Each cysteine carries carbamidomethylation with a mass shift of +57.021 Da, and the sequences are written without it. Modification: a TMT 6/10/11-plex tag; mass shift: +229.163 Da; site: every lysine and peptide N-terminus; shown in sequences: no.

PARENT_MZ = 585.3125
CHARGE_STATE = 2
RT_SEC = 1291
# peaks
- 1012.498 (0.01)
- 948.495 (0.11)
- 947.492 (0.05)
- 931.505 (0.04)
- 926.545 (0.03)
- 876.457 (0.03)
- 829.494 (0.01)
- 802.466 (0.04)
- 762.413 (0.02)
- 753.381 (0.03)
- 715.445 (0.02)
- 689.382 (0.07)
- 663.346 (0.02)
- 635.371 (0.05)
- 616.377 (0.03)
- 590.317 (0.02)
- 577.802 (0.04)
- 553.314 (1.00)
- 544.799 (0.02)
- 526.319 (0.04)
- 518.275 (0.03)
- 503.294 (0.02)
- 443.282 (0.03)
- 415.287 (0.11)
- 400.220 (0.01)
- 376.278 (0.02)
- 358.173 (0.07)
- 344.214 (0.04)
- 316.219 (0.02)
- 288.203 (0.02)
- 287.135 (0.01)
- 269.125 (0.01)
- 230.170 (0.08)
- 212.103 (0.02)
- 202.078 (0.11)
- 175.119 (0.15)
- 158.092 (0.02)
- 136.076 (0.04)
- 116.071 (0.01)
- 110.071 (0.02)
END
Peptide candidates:
- NVM(+15.99)YLER, confident
Modifications: oxidation on M3; Precursor neutral mass: 1168.610 Da; Order not shown by the fragments: L5-E6
Interpreted peaks:
| m/z | ion |
|---|---|
| 553.314 | parent-CH4SO++ |
| 175.119 | y1 |
| 415.287 | a2 |
| 230.170 | tag ion |
| 689.382 | b4-CH4SO |
| 344.214 | b1 |
| 526.319 | b3-CH4SO |
| 802.466 | b5-CH4SO |
| 931.505 | b6-CH4SO |
| 136.076 | immonium Y |
| 443.282 | b2 |
| 753.381 | b4 |
| 663.346 | y5-CH4SO |
| 762.413 | y6-CH4SO |
| 590.317 | b3 |
| 158.092 | y1-NH3 |
| 316.219 | a1 |
| 287.135 | y2-NH3 |
| 400.220 | y3-NH3 |

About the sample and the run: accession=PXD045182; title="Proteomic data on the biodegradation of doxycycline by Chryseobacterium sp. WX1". The sample originates from Chryseobacterium sp. P567. Experimental condition: strain: WX1; material: cells; time: 24 h; medium: doxycycline degradation medium. For digestion, trypsin was used. Note that the data were acquired on Orbitrap Exploris 480 with HCD fragmentation.